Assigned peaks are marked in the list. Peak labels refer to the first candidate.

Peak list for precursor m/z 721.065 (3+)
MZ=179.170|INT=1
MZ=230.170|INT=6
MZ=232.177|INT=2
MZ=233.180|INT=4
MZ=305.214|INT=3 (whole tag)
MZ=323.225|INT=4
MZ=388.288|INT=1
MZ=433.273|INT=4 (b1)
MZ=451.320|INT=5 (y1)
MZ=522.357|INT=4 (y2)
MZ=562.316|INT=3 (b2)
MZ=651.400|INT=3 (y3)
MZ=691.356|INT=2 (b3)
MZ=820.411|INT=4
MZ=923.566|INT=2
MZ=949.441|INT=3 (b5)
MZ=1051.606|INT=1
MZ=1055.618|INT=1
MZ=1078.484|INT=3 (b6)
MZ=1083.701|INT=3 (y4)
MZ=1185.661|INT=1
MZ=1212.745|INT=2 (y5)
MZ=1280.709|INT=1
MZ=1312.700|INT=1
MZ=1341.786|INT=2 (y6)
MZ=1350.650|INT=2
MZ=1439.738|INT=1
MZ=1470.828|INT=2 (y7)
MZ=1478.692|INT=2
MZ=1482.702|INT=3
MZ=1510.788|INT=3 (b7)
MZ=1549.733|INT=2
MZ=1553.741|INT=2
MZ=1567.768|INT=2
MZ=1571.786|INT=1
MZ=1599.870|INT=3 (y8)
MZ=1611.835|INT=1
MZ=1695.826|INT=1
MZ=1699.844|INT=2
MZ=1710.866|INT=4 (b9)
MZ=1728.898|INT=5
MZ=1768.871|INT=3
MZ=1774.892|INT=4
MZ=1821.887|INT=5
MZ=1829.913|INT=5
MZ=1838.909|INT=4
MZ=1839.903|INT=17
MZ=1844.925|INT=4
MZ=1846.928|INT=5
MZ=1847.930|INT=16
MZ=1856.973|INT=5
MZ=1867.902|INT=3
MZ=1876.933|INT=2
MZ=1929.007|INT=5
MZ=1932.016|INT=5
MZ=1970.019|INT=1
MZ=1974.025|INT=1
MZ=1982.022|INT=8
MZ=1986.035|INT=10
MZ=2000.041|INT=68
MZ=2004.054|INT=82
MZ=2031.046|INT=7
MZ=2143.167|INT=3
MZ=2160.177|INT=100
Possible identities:
1. (+304.21)-QEEEEEK(+304.21)EAK(+304.21) - 90%
Mods: a TMTpro tag on the N-terminus, a TMTpro tag on K7 and a TMTpro tag on K10
Elemental formula: C74[13C]21H156N16[15N]6O33
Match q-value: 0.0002
Source protein: Trichoplein keratin filament-binding protein (Tchp, D3ZY42)
Location: 455-464

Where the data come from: The sample is from Rattus norvegicus. Sample conditions: material: hippocampus; time: aged (70 weeks old at start); tmt mix: ethanol gavage and water gavage rats; fraction: 12. Enzymatic digestion was performed using trypsin. Instrument used: Q Exactive HF.